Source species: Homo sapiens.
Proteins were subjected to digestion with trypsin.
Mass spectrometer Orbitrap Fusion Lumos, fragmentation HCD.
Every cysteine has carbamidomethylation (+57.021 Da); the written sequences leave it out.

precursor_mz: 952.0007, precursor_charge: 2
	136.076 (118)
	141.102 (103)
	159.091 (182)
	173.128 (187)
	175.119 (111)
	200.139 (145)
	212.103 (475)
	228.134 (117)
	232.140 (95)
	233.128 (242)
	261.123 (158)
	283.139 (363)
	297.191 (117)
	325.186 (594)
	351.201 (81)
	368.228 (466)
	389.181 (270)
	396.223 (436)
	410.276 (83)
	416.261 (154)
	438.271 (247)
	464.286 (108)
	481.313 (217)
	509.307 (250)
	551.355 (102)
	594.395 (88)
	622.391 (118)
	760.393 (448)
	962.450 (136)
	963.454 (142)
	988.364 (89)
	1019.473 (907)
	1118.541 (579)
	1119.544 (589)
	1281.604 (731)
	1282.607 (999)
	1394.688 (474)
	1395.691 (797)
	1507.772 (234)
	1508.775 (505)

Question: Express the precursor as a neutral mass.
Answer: First m/z − 1.00728, then × 2: 1901.987 Da.

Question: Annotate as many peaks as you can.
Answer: 175.119 is y1 +R; 232.140 is y2 +G; 416.261 is y4 +AL; 760.393 is y7 +SQE; 962.450 is y9 +SD; 1019.473 is y10 +G; 1118.541 is y11 +V; 1281.604 is y12 +Y; 1394.688 is y13 +L; 1507.772 is y14 +L; 283.139 is b3 +APN; 396.223 is b4 +I; 509.307 is b5 +L; 622.391 is b6 +L; 141.102 is a2; 368.228 is a4; 481.313 is a5; 594.395 is a6; 200.139 is NI-CO internal; 212.103 is PN internal; 228.134 is NI internal; 325.186 is PNI internal; 438.271 is PNIL internal; 551.355 is PNILL internal; 136.076 is Y immonium; 963.454 is y9 isotope; 1119.544 is y11 isotope; 1282.607 is y12 isotope; 1395.691 is y13 isotope

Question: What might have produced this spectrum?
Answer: APNILLYVGSDSQEALGR - high

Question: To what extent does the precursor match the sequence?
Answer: Calculated m/z: 951.9996; error: +1.1 ppm.

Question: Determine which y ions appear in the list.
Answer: y1, y2, y4, y7, y9, y10, y11, y12, y13 and y14.